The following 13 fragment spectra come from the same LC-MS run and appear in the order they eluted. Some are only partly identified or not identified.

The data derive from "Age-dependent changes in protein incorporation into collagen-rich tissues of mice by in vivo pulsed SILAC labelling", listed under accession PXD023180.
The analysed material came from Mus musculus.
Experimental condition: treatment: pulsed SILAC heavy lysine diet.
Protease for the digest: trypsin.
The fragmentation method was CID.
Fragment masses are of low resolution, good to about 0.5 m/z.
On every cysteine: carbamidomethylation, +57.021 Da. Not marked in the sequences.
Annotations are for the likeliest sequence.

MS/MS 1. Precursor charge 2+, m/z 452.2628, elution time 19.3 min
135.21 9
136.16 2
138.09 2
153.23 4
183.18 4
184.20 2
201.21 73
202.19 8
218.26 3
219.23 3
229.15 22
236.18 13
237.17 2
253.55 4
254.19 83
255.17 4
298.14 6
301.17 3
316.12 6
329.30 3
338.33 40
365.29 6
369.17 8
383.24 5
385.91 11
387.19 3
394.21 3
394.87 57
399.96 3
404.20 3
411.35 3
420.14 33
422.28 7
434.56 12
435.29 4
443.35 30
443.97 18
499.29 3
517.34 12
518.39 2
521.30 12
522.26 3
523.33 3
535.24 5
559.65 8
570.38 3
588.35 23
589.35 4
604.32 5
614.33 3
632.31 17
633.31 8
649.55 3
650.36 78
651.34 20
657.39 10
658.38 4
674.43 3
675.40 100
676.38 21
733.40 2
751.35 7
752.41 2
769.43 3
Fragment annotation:
153.23,y1 +K(+6)
254.19,y2 +T
383.24,y3 +E
517.34,y4 +K(+6)
588.35,y5 +A
675.40,y6 +S
338.33,y6^2+
394.87,y7^2+ +L
229.15,b2 +DL
316.12,b3 +S
387.19,b4 +A
521.30,b5 +K(+6)
650.36,b6 +E
751.35,b7 +T
135.21,y1-18
236.18,y2-18
365.29,y3-18
499.29,y4-18
570.38,y5-18
657.39,y6-18
385.91,y7-18^2+
298.14,b3-18
369.17,b4-18
632.31,b6-18
733.40,b7-18
201.21,a2
443.35,parent-18^2+
518.39,y4 M+1
522.26,b5 M+1
589.35,y5 M+1
651.34,b6 M+1
676.38,y6 M+1
752.41,b7 M+1
Possible sequences: {"DLSAK(+6)ETK(+6)": 0.99}

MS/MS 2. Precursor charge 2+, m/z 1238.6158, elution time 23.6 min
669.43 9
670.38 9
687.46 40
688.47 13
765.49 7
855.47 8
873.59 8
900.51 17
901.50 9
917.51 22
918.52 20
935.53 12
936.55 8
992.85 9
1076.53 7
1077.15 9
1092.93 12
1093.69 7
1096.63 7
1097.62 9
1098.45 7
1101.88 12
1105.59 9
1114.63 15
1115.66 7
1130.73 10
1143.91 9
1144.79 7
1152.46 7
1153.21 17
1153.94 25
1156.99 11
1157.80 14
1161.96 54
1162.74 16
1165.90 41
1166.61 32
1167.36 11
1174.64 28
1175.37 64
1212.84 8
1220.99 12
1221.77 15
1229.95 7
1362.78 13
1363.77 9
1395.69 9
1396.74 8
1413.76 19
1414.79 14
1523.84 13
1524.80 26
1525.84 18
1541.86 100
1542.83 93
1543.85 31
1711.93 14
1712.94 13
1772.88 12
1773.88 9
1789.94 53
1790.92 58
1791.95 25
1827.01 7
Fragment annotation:
687.46,y7
873.59,y9 +GE
1114.63,y12 +GPS
1541.86,y16
1711.93,y18 +GI
992.85,y21^2+ +GTN
1076.53,y23^2+ +PA
1161.96,y25^2+ +P(ox)G
765.49,b9
935.53,b11 +GI
1105.59,b13 +P(ox)G
1362.78,b15 +TR
1789.94,b20
1165.90,b26^2+
669.43,y7-18
855.47,y9-18
1096.63,y12-18
1097.62,y12-17
1523.84,y16-18
1524.80,y16-17
917.51,b11-18
1772.88,b20-17
1229.95,parent-18^2+
688.47,y7 M+1
936.55,b11 M+1
1098.45,y12-17 M+1
1115.66,y12 M+1
1363.77,b15 M+1
1525.84,y16-17 M+1
1542.83,y16 M+1
1712.94,y18 M+1
1773.88,b20-17 M+1
1790.92,b20 M+1
Possible sequences: {"GPP(ox)GPAGTNGIP(ox)GTRGPSGEP(ox)GKNGAK": 0.35}

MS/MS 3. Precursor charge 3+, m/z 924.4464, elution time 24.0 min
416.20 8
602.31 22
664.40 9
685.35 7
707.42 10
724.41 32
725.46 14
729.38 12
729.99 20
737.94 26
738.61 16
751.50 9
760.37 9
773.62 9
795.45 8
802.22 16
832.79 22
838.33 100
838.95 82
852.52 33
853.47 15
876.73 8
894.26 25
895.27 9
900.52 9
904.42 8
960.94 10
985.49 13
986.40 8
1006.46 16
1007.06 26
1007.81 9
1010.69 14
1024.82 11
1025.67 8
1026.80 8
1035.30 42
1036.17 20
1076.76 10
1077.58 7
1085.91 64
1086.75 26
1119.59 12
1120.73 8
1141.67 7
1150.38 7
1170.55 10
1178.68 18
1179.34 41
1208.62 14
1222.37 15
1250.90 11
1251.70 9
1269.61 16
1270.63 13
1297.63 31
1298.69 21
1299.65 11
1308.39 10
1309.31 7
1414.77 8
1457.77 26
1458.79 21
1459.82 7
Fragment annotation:
724.41,y7
795.45,y8 +A
852.52,y9 +G
737.94,y16^2+
773.62,y17^2+ +A
802.22,y18^2+ +G
894.26,y20^2+ +PS
1006.46,y23^2+ +PAG
1035.30,y24^2+ +G
1085.91,y25^2+ +T
1150.38,y26^2+ +E
1178.68,y27^2+ +G
838.33,y28^3+ +R
876.73,y29^3+ +D
416.20,b4
602.31,b6 +GE
760.37,b8 +TG
985.49,b11 +PAG
1297.63,b15
960.94,b22^2+
1024.82,b24^2+ +GA
1222.37,b28^2+
1250.90,b29^2+ +G
707.42,y7-17
1119.59,y12-17
1076.76,y25-18^2+
685.35,b7-18
1208.62,b14-18
725.46,y7 M+1
853.47,y9 M+1
986.40,b11 M+1
1120.73,y12-17 M+1
1298.69,b15 M+1
Possible sequences: {"SGDRGETGPAGPSGAP(ox)GPAGARGAP(ox)GPQGPR": 0.60}

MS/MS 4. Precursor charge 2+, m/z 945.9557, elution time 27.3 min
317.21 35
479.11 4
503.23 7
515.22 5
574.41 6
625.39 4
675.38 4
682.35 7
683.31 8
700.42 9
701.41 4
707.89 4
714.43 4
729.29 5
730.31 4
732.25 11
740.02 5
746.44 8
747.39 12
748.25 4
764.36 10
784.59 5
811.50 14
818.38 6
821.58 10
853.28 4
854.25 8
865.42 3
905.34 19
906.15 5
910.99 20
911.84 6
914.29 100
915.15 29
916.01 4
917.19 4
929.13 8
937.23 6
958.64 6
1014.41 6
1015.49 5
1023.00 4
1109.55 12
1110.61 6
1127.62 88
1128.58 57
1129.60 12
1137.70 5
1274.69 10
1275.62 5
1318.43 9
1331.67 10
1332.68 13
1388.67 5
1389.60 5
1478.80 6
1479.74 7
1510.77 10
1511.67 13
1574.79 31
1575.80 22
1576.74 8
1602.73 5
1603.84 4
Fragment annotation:
317.21,y3 +P(ox)GK
503.23,y5 +GE
574.41,y6 +A
675.38,y7 +T
732.25,y8 +G
1127.62,y12
1274.69,y13 +F
1331.67,y14 +G
1478.80,y15 +M(ox)
740.02,y15^2+
764.36,b8
1388.67,b15
1574.79,b17 +GE
1109.55,y12-18
746.44,b8-18
747.39,b8-17
1014.41,b11-17
748.25,b8-17 M+1
1015.49,b11-17 M+1
1128.58,y12 M+1
1275.62,y13 M+1
1389.60,b15 M+1
1575.80,b17 M+1
Possible sequences: {"GQAGVM(ox)GFP(ox)GPKGTAGEP(ox)GK": 0.70}

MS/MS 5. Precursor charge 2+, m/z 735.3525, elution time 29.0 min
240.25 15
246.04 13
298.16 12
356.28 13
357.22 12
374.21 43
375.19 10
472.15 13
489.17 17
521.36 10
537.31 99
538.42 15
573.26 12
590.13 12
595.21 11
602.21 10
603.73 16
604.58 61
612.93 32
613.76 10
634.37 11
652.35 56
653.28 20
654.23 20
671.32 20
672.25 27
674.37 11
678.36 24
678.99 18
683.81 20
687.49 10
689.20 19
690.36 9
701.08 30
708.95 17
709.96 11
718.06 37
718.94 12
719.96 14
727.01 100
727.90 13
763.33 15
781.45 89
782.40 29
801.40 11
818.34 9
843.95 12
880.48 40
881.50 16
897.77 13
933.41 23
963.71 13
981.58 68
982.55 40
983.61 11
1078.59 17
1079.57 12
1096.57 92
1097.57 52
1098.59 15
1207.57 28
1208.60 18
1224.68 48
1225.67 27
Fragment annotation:
240.25,y2 +SK(+6)
537.31,y4 +YK(+6)
652.35,y5 +D
781.45,y6 +E
880.48,y7 +V
981.58,y8 +T
1096.57,y9 +D
1224.68,y10 +Q
612.93,y10^2+
678.36,y11^2+ +M
246.04,b2 +NM
374.21,b3 +Q
489.17,b4 +D
590.13,b5 +T
689.20,b6 +V
818.34,b7 +E
933.41,b8 +D
634.37,y5-18
1207.57,y10-17
472.15,b4-17
573.26,b5-17
671.32,b6-18
672.25,b6-17
801.40,b7-17
356.28,y3-18 or b3-18
375.19,b3 M+1
538.42,y4 M+1
653.28,y5 M+1
690.36,b6 M+1
782.40,y6 M+1
881.50,y7 M+1
982.55,y8 M+1
1097.57,y9 M+1
1208.60,y10-17 M+1
1225.67,y10 M+1
Possible sequences: {"NMQDTVEDYK(+6)SK(+6)": 0.99}

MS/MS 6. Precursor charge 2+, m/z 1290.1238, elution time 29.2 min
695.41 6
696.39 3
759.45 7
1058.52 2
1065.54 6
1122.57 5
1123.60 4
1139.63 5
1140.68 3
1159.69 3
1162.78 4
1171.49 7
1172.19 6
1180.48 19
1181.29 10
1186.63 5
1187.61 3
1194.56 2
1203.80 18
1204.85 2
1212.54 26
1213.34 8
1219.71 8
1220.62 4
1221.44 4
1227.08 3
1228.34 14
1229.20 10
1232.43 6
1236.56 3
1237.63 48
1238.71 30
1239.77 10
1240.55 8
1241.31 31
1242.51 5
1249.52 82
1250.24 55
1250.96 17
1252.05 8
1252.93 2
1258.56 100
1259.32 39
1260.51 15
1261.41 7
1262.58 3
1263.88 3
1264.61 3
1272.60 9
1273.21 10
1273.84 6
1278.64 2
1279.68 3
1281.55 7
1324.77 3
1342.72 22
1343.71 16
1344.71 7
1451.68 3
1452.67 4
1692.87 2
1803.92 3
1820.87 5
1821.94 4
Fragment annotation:
759.45,y7
1058.52,y10 +P(ox)GE
1342.72,y13 +AGR
1065.54,b12
1122.57,b13 +G
1237.63,b14 +D
1820.87,b20
1324.77,y13-18
1219.71,b14-18
1803.92,b20-17
1123.60,b13 M+1
1238.71,b14 M+1
1343.71,y13 M+1
1821.94,b20 M+1
Possible sequences: {"GSTGPAGIRGPNGDAGRP(ox)GEP(ox)GLM(ox)GPR": 0.25, "GSTGPAGIRGPNGDAGRP(ox)GEP(ox)GLMGP(ox)R": 0.15}

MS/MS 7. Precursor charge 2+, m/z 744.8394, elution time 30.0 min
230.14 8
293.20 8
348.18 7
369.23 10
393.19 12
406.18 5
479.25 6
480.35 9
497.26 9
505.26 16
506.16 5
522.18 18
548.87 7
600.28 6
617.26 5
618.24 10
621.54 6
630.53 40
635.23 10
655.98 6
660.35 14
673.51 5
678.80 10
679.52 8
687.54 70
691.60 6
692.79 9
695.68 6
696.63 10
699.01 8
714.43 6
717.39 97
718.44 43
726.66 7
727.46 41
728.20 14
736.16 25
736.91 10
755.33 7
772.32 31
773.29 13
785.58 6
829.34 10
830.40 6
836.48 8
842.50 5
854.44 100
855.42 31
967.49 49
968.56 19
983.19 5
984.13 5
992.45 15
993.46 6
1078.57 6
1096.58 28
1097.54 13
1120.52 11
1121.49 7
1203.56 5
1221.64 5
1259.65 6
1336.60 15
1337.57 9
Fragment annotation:
369.23,y3 +TDK(+6)
497.26,y4 +Q
660.35,y5 +Y
717.39,y6 +G
854.44,y7 +H
967.49,y8 +L
1096.58,y9 +E
548.87,y9^2+
1259.65,y10 +Y
630.53,y10^2+
687.54,y11^2+ +N
230.14,b2 +DN
393.19,b3 +Y
522.18,b4 +E
635.23,b5 +L
772.32,b6 +H
829.34,b7 +G
992.45,b8 +Y
1120.52,b9 +Q
1221.64,b10 +T
1336.60,b11 +D
479.25,y4-18
480.35,y4-17
836.48,y7-18
1078.57,y9-18
505.26,b4-17
617.26,b5-18
618.24,b5-17
755.33,b6-17
1203.56,b10-18
736.16,parent-18^2+
506.16,b4-17 M+1
718.44,y6 M+1
773.29,b6 M+1
830.40,b7 M+1
855.42,y7 M+1
968.56,y8 M+1
993.46,b8 M+1
1097.54,y9 M+1
1121.49,b9 M+1
1337.57,b11 M+1
Possible sequences: {"DNYELHGYQTDK(+6)": 0.99}

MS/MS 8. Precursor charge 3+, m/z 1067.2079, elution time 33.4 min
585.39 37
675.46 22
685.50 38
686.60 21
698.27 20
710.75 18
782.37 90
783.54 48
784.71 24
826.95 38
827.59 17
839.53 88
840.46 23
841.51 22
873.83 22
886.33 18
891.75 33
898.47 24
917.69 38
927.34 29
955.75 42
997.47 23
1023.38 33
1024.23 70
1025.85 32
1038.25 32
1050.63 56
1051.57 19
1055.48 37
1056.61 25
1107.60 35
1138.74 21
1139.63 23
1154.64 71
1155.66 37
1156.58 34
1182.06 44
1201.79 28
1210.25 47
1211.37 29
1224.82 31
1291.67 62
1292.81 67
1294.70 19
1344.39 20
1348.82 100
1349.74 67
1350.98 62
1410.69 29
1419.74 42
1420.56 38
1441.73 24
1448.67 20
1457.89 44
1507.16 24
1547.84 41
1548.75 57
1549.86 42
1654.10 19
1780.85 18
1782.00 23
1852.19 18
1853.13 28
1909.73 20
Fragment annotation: none made
Possible sequences: unidentified

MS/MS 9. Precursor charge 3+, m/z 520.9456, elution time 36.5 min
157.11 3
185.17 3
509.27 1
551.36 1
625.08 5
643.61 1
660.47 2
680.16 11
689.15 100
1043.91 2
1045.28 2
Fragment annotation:
625.08,y11^2+
689.15,y13^2+ +GA
185.17,b2 +AI
680.16,y13-18^2+
157.11,a2
Possible sequences: {"AIGAFAAADSFDHK(+6)K(+6)": 0.90}

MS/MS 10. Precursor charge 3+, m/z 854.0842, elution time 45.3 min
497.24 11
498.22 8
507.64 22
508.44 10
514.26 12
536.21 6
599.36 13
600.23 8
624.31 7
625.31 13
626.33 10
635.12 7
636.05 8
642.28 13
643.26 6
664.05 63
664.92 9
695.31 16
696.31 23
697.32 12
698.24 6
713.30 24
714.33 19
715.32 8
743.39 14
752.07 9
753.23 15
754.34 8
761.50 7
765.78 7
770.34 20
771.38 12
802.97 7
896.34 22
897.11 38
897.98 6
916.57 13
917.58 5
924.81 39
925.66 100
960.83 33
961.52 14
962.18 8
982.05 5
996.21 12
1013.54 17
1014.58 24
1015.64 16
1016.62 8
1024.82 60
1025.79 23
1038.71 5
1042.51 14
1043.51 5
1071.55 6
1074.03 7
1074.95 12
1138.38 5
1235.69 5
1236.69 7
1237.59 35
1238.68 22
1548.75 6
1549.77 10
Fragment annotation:
599.36,y7
916.57,y10 +P(ox)GF
1013.54,y11 +P
635.12,y14^2+ +PTG
896.34,y20^2+
924.81,y21^2+ +G
514.26,b6
642.28,b8 +GA
713.30,b9 +A
770.34,b10 +G
1235.69,b15
497.24,b6-17
624.31,b8-18
625.31,b8-17
696.31,b9-17
695.31,b17^2+ or b9-18
643.26,b8 M+1
697.32,b9-17 M+1
771.38,b10 M+1
917.58,y10 M+1
Possible sequences: {"GNDGAVGAAGPP(ox)GPTGPTGPP(ox)GFPGAVGAK": 0.35}

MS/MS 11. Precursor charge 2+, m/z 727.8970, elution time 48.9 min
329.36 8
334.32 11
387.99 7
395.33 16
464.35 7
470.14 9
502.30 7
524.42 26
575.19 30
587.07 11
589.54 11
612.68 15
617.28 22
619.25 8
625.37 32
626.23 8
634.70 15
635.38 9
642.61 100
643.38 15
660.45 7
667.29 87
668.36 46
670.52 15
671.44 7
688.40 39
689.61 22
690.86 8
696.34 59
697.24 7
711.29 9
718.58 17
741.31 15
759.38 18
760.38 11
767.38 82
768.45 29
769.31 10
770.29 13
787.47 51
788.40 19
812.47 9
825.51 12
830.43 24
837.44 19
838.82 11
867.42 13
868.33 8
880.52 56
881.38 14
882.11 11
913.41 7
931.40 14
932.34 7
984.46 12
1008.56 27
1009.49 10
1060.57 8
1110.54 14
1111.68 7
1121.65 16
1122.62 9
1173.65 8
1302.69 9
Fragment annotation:
395.33,y3 +LEK(+6)
524.42,y4 +E
625.37,y5 +T
696.34,y6 +A
767.38,y7 +A
880.52,y8 +I
1008.56,y9 +Q
1121.65,y10 +L
575.19,b5
688.40,b6 +I
759.38,b7 +A
830.43,b8 +A
931.40,b9 +T
1060.57,b10 +E
1173.65,b11 +L
1302.69,b12 +E
741.31,b7-18
812.47,b8-18
913.41,b9-18
660.45,a6
626.23,y5 M+1
697.24,y6 M+1
760.38,b7 M+1
768.45,y7 M+1
881.38,y8 M+1
932.34,b9 M+1
1009.49,y9 M+1
1122.62,y10 M+1
Possible sequences: {"SVM(ox)LQIAATELEK(+6)": 0.99}

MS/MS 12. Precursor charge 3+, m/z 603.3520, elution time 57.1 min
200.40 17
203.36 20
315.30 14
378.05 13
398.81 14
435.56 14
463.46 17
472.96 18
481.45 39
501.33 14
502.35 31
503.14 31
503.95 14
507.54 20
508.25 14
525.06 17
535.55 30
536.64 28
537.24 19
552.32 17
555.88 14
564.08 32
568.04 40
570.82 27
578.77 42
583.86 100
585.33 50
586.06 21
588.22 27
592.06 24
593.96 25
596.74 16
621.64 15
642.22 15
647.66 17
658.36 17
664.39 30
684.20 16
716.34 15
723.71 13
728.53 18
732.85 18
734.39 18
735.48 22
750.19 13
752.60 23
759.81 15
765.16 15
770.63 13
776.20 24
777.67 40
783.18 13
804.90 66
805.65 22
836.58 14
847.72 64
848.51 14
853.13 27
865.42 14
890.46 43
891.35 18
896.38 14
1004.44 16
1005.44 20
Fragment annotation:
535.55,y5
664.39,y6 +E
777.67,y7 +L
481.45,y9^2+ +PS
776.20,y14^2+
804.90,y15^2+ +G
847.72,b8
564.08,b11-18^2+
Possible sequences: {"LSGPNLK(+6)MPSLEVSVPK(+6)": 0.95}

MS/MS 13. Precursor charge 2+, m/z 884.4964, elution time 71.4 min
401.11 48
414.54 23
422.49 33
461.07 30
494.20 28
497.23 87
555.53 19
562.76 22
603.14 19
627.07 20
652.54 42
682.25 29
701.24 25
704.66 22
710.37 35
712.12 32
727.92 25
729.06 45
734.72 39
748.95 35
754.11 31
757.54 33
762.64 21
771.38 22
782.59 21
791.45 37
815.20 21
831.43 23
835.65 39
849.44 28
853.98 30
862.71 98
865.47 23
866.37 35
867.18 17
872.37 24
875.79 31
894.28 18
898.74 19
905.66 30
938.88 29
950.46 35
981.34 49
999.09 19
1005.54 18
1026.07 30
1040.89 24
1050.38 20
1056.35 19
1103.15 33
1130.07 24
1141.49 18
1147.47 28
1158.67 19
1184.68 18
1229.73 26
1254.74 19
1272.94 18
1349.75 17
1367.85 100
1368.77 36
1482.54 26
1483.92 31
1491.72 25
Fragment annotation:
497.23,y5
757.54,y7 +FL
1141.49,y11
1367.85,y13 +PE
401.11,b4
1158.67,b11
1349.75,y13-18
710.37,b7-18
627.07,b6 or y12-18^2+
875.79,parent-18^2+
1368.77,y13 M+1
Possible sequences: {"ATIDPETGLLFLSLSK(+6)G": 0.99}